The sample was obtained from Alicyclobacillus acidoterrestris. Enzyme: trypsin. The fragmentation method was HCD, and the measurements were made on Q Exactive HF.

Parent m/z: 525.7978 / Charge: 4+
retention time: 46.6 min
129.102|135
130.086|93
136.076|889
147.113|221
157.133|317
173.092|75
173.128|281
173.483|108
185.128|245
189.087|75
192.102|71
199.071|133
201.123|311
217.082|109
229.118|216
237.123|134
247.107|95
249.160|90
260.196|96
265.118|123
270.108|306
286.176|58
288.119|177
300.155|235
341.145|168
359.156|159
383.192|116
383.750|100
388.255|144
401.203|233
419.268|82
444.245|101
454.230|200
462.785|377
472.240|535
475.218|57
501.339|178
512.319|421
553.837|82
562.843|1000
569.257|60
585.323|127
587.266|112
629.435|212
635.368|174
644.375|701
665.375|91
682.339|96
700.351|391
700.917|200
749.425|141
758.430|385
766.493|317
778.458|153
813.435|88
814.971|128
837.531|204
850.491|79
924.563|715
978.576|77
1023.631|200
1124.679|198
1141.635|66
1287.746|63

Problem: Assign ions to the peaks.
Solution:
562.843  y11++
136.076  Y immonium
924.563  y9+
644.375  y12++
472.240  b5+
512.319  y10++
700.351  b7+
758.430  y14++
462.785  y9++
157.133  a2+
766.493  y7+
201.123  internal TV
270.108  internal ADT-H2O
173.128  internal TV-CO
185.128  b2+
300.155  b3+
401.203  b4+
147.113  y1+
229.118  internal ID
629.435  y6+
837.531  y8+
1023.631  y10+
454.230  b5-H2O+
700.917  y13++
1124.679  y11+
501.339  y5+
288.119  internal ADT
635.368  y12-H2O++
359.156  internal ADTA
388.255  y4+
749.425  y14-H2O++
129.102  y1-H2O+
237.123  internal YT-CO
199.071  internal DT-H2O
814.971  y15++
585.323  b6+
265.118  internal YT
383.192  b4-H2O+
217.082  internal DT
444.245  a5+
383.750  y7++
682.339  b7-H2O+
260.196  y2+
247.107  internal YT-H2O
130.086  y1-NH3+
813.435  b8+
553.837  y11-H2O++
419.268  y8++
850.491  y16++
189.087  internal DT-CO
173.092  internal TA
1287.746  y12+
286.176  internal TAI

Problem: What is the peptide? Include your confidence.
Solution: LADTAIDLYTVSAHKIGALK (0.99)

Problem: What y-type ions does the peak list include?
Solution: y1, y2, y4, y5, y6, y7, y8, y9, y10, y11, y12, y13, y14, y15 and y16.